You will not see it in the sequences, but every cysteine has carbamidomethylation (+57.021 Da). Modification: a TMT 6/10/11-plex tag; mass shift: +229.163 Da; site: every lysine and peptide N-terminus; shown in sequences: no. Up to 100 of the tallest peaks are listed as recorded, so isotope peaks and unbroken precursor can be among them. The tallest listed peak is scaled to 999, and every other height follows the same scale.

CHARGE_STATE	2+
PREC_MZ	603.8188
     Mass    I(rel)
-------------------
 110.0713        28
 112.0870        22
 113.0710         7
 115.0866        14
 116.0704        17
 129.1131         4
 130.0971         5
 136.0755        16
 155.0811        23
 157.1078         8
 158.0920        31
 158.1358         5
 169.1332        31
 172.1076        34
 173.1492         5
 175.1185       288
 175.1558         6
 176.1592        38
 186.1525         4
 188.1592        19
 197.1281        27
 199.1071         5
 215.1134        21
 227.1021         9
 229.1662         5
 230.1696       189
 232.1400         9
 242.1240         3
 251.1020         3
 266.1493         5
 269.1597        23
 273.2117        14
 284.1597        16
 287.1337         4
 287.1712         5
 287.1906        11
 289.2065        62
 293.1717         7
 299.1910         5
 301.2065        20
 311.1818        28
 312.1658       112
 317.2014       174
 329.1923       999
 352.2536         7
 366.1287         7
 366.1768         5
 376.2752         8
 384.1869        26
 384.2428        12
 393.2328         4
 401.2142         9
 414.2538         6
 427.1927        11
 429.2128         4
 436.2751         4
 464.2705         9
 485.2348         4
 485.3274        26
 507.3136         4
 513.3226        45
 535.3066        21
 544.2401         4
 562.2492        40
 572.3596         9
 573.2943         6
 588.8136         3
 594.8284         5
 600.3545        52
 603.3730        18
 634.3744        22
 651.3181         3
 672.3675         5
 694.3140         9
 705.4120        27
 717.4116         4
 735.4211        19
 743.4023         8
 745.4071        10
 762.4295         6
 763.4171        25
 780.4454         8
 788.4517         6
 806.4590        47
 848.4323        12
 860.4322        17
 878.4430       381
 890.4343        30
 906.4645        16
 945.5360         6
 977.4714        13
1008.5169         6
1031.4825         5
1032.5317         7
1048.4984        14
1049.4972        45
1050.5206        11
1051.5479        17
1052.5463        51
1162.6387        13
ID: SPVSYDPGR [firm, 99%]
Monoisotopic mass: 1205.6243 Da
Precursor error: -1.1 ppm
Precursor neutral mass: 1205.623 Da
Order not fixed by the main ion series: none
Marked peaks: y1 at 175.1185, y2 at 232.1400, y3 at 329.1923, y6 at 694.3140, y8 at 890.4343, b1 at 317.2014, b2 at 414.2538, b3 at 513.3226, b4 at 600.3545, b5 at 763.4171, b6 at 878.4430, y1-H2O at 157.1078, y1-NH3 at 158.0920, y2-NH3 at 215.1134, y3-H2O at 311.1818, y3-NH3 at 312.1658, y4-NH3 at 427.1927, b5-H2O at 745.4071, b6-H2O at 860.4322, a1 at 289.2065, a3 at 485.3274, a4 at 572.3596, a5 at 735.4211, int PG at 155.0811, int PV-CO at 169.1332, int PV at 197.1281, int SY at 251.1020, int PVS-H2O at 266.1493, int PVS at 284.1597, int SYD at 366.1287, int PVSYD at 562.2492, Imm-R-NH3 at 112.0870, Imm-R at 129.1131, Imm-Y at 136.0755, whole tag at 230.1696

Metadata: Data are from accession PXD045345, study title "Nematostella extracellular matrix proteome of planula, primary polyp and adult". The sample was prepared from Nematostella vectensis. Sample conditions: material: decellularized mesoglea (extracellular matrix). Protein digestion was performed with trypsin. Instrument of acquisition: Q Exactive.